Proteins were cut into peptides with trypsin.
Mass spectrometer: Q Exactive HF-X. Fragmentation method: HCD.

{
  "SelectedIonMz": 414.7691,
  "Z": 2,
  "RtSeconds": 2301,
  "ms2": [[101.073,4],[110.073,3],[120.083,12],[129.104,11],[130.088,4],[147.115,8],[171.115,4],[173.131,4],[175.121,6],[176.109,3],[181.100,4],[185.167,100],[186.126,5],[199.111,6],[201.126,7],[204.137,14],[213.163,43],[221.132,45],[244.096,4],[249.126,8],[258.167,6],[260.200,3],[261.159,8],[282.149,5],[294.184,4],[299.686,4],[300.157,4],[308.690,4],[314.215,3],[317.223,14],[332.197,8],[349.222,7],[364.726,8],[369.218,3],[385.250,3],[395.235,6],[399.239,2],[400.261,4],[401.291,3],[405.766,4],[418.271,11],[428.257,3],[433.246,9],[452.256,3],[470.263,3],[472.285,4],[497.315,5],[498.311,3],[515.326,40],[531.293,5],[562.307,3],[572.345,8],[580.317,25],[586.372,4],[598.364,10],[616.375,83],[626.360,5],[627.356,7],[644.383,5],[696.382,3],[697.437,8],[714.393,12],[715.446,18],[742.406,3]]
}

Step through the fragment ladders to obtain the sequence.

For the precursor at m/z 414.7691 in charge state 2+, the neutral mass is 827.524 Da.

y series, reading in from the C-terminus, initial value water plus a proton (19.018):
y1 147.115: +128.097 = K
y2 204.137: +57.022 = G
y3 317.223: +113.086 = L/I
y4 418.271: +101.048 = T
y5 515.326: +97.055 = P
y6 616.375: +101.049 = T
y7 715.446: +99.071 = V
From the final y ion to the whole peptide (MH+): 113.08 = L/I

Reading the b ions from the N-terminus, with a proton (1.007) as the start:
b2 213.163: +212.156 = possibly L/I + V (order not shown)
b3 314.215: +101.052 = T

Result: IVTPTLGK, 827.512 Da (calculated). The mass differences alone cannot distinguish L from I.

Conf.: confident
Peaks accounted for: a2 (185.167), y6 (616.375), b2 (213.163), y5 (515.326), y7 (715.446), y3 (317.223), y2 (204.137), y1-18 (129.104), y4 (418.271), y6-18 (598.364), y7-18 (697.437), y1 (147.115), y4-17^2 (201.126), y7-18^2 (349.222), y5^2 (258.167), internal-TP (199.111), y2-18 (186.126), y5-18 (497.315), internal-TPT-18 (282.149), p-18^2 (405.766), internal-LG (171.115), y6^2 (308.690), y1-17 (130.088), internal-TPT (300.157), y6-18^2 (299.686), internal-TP-18 (181.100), y4-18 (400.261), b3 (314.215), internal-PTLG (369.218)
Probably co-isolated: TFFTAGGK (2+), giving b2 (249.126), y3 (261.159), y4 (332.197), y5 (433.246), y6 (580.317)